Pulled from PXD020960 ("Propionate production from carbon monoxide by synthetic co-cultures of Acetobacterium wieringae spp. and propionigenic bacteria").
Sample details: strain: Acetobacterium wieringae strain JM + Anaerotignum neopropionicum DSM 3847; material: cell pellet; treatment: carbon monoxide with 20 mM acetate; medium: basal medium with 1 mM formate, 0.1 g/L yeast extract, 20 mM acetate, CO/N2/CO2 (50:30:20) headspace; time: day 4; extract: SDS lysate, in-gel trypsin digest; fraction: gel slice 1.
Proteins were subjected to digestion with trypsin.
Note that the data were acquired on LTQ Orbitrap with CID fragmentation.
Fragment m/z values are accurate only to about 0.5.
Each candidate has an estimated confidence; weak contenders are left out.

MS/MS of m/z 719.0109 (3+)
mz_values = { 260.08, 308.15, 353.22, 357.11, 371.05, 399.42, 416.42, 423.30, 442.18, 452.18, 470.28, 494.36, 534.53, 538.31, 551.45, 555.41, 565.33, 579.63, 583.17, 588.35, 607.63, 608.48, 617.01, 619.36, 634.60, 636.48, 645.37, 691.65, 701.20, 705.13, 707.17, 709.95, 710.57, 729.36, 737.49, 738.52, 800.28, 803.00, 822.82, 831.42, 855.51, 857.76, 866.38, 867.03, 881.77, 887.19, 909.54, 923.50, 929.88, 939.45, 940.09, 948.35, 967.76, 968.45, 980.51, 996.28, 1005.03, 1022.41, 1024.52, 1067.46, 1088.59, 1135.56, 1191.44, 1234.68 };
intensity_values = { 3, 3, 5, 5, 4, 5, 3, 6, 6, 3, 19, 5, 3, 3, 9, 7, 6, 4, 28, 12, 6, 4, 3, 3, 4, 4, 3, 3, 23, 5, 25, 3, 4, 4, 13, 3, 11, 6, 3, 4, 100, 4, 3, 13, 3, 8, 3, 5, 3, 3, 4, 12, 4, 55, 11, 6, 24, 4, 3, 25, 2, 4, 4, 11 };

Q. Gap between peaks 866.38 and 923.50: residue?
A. Measured gap 57.12 versus residue mass 57.02: a match to glycine (G).

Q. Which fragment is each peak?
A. 260.08 = y2, 423.30 = y3, 494.36 = y4, 551.45 = y5, 737.49 = y6, 866.38 = y7, 923.50 = y8, 980.51 = y9, 1067.46 = y10, 399.42 = b4, 729.36 = b7, 800.28 = b8, 1088.59 = b11, 645.37 = b14^2+, 709.95 = b15^2+, 803.00 = b16^2+, 831.42 = b17^2+, 867.03 = b18^2+, 948.35 = b19^2+, 1005.03 = b20^2+, 588.35 = b12^2+ or a6, 738.52 = y6 M+1

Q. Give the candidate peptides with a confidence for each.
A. SPLTGC(+57.02)IASSNSGGEWGAYLK - secure, 99%

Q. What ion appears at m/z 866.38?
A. mz=866.38; ion=y7; description=the last 7 residues (EWGAYLK), charge 1+

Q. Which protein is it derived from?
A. Aldehyde ferredoxin oxidoreductase family protein (ydhV_3, A0A1F2PH26, Acetobacterium wieringae), residues 83 to 103 (other genes whose proteins hold it: 1).